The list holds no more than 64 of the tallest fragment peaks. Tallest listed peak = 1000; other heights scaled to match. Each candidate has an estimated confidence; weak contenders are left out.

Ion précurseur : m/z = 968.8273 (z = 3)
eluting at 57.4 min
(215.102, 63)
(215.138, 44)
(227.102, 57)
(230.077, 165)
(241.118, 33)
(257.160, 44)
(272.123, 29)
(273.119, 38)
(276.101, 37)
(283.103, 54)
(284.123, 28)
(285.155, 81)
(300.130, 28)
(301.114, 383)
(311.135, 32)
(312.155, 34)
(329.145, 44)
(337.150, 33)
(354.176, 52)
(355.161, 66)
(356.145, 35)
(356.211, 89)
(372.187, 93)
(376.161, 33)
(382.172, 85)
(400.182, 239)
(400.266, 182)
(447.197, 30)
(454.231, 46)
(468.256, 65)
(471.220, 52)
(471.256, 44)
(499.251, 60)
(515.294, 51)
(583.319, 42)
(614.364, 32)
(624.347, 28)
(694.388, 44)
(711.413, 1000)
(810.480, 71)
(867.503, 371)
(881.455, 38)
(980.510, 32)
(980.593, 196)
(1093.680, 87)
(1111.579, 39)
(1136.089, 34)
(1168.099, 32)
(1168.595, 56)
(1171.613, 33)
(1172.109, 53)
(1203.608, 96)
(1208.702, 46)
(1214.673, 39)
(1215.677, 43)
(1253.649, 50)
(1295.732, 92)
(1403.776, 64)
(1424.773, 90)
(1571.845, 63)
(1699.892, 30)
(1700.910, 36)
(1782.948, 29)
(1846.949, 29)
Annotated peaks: [(400.266, "y3 +RPK"), (515.294, "y4 +D"), (614.364, "y5 +V"), (711.413, "y6 +P"), (356.211, "y6++"), (810.480, "y7 +V"), (867.503, "y8 +G"), (980.593, "y9 +L"), (1093.680, "y10 +I"), (1208.702, "y11 +D"), (1295.732, "y12 +S"), (1424.773, "y13 +Q(+0.98)"), (1571.845, "y14 +F"), (1699.892, "y15 +Q"), (1846.949, "y16 +M(+15.99)"), (980.510, "y17++ +L"), (1168.099, "y20++ +NNF"), (1203.608, "y21++ +A"), (215.102, "b2 +VD"), (272.123, "b3 +G"), (329.145, "b4 +G"), (400.182, "b5 +A"), (499.251, "b6 +V"), (694.388, "y6-NH3"), (1136.089, "y20-CH4SO++"), (1171.613, "y21-CH4SO++"), (311.135, "b4-H2O"), (382.172, "b5-H2O"), (372.187, "a5"), (471.256, "a6"), (230.077, "int. DGG"), (276.101, "int. M(+15.99)Q"), (285.155, "int. VAN"), (300.130, "int. ANN"), (301.114, "int. DGGA"), (312.155, "int. PVD"), (376.161, "int. NNF"), (447.197, "int. ANNF"), (468.256, "int. PVDR"), (1168.595, "y20++ M+1"), (1172.109, "y21-CH4SO++ M+1"), (1700.910, "y15 M+1")]
Proposed sequence: VDGGAVANNFLM(+15.99)QFQ(+0.98)SDILGVPVDRPK
Conf.: 0.98
Other contenders: n/a
PTMs: oxidation on M12 and deamidation on Q15; Precursor error: +3.9 ppm; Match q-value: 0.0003; Protein match: Glycerol kinase (glpK, F4LVR2); Protein positions: 406-432; Protein's organism: Tepidanaerobacter acetatoxydans; Precursor neutral mass: 2903.460 Da; Order taken from the database: V1-D2, N8-F10, R25-K27

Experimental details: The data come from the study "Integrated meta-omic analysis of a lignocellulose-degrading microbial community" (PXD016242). Proteins were subjected to digestion with trypsin. MS/MS on Q Exactive, fragmentation by HCD.